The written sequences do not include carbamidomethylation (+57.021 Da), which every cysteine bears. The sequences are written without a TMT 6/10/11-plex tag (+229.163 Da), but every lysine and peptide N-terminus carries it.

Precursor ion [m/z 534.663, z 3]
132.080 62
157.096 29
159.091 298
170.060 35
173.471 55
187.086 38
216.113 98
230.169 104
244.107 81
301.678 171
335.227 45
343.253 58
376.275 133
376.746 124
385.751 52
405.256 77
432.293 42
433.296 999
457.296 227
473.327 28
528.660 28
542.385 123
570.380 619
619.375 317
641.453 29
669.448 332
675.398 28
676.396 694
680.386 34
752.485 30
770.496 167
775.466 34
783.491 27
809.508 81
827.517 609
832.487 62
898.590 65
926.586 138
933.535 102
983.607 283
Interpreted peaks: 376.275 (y1 +K); 433.296 (y2 +G); 619.375 (y3 +W); 676.396 (y4 +G); 775.466 (y5 +V); 832.487 (y6 +G); 933.535 (y7 +T); 343.253 (b1 +I); 457.296 (b2 +N); 570.380 (b3 +I); 669.448 (b4 +V); 770.496 (b5 +T); 827.517 (b6 +G); 926.586 (b7 +V); 983.607 (b8 +G); 301.678 (y3-NH3++); 752.485 (b5-H2O); 809.508 (b6-H2O); 542.385 (a3); 641.453 (a4); 898.590 (a7); 528.660 (precursor-H2O+++); 157.096 (int GV); 216.113 (int GW-CO); 244.107 (int GW); 159.091 (Imm-W); 230.169 (whole tag)
Peptide: INIVTGVGWGK
ID confidence: 0.99
Chemical formula: C69[13C]8H126N16[15N]2O18 | Share of listed intensity explained: 90% | Protein's organism: Chaetomium thermophilum | Measured neutral mass: 1600.967 Da | Residues the ladder does not order: none

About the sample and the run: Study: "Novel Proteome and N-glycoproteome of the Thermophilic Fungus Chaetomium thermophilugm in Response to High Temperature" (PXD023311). Species of origin: Thermochaetoides thermophila. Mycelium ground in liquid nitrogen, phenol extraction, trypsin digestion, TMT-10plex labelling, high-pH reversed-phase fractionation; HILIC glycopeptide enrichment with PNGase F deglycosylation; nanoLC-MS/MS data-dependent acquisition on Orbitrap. Sample conditions: strain: CGMCC 3.17990; material: mycelium; medium: CCM medium; time: 3 days growth; temperature: 30, 50 and 55 °C mixed in one TMT set; fraction: 18. Proteolysis was carried out with trypsin. Mass spectrometer Q Exactive Plus, fragmentation HCD.